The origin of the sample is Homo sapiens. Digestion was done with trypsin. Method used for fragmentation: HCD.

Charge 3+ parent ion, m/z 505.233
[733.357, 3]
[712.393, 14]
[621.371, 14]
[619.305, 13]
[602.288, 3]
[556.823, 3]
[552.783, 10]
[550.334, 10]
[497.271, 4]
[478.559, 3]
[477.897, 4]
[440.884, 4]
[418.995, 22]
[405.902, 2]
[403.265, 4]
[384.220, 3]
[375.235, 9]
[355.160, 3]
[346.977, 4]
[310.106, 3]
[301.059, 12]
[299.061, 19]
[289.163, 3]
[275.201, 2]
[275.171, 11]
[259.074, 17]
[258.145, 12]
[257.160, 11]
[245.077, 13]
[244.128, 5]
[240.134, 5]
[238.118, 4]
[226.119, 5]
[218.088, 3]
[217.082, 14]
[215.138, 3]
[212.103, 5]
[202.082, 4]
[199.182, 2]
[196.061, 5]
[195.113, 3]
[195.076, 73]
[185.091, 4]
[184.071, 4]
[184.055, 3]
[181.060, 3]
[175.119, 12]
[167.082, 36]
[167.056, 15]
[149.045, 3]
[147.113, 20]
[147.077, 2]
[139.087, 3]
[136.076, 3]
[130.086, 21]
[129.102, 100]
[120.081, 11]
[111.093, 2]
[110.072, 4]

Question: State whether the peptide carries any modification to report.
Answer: Yes; oxidation on M2.

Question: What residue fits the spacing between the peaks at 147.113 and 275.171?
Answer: The observed gap, 128.058, agrees with the residue mass of glutamine (Q), 128.059.

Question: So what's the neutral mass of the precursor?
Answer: It comes to 1512.677 Da, via (m/z − 1.00728) × 3.

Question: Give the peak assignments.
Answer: 147.113 (y1); 275.171 (y2); 403.265 (y3); 550.334 (y4); 621.371 (y5); 375.235 (y6 2+); 497.271 (y8 2+); 619.305 (y10 2+); 129.102 (y1-H2O); 130.086 (y1-NH3); 257.160 (y2-H2O); 258.145 (y2-NH3); 552.783 (y9-H2O 2+); 259.074 (b2-H2O); 120.081 (immonium F)

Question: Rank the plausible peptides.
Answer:
#1 EM(ox)DEEDKAFKQK (0.99)

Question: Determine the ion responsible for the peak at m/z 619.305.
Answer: m/z 619.305 represents y10 2+, namely the last 10 residues (DEEDKAFKQK), charge 2+.

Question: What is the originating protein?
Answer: Translation machinery-associated protein 7 (TMA7, Q9Y2S6), residues 21 to 32.